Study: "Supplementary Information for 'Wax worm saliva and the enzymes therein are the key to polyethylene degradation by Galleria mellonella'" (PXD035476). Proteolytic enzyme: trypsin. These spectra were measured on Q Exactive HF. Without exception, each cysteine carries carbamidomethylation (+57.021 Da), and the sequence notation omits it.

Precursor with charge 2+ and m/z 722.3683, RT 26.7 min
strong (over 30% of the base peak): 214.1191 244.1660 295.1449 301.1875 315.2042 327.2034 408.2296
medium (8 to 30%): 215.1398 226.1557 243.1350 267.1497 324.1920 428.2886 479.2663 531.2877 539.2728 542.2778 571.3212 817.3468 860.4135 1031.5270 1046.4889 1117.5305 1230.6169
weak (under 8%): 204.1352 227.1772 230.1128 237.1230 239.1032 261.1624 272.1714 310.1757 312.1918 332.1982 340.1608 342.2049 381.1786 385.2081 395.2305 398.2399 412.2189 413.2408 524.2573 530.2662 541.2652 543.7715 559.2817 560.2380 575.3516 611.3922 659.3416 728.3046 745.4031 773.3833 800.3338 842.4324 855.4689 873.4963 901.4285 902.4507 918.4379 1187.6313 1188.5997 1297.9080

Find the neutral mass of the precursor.
1442.722 Da, calculated as (m/z − 1.00728) × 2.

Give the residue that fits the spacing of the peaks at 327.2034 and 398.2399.
The difference is 71.0365, which corresponds to alanine (A), residue mass 71.0371.

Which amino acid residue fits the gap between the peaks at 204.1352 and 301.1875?
That is a gap of 97.0523, so it matches proline (P) (residue mass 97.0528).

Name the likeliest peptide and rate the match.
1. NVIAWSNTQEPGK | almost certain, 99%

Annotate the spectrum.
[(204.1352, "y2"), (301.1875, "y3"), (659.3416, "y6"), (773.3833, "y7"), (860.4135, "y8"), (1046.4889, "y9"), (1117.5305, "y10"), (1230.6169, "y11"), (214.1191, "b2"), (327.2034, "b3"), (398.2399, "b4"), (412.2189, "y4-H2O"), (541.2652, "y5-NH3"), (310.1757, "b3-NH3")]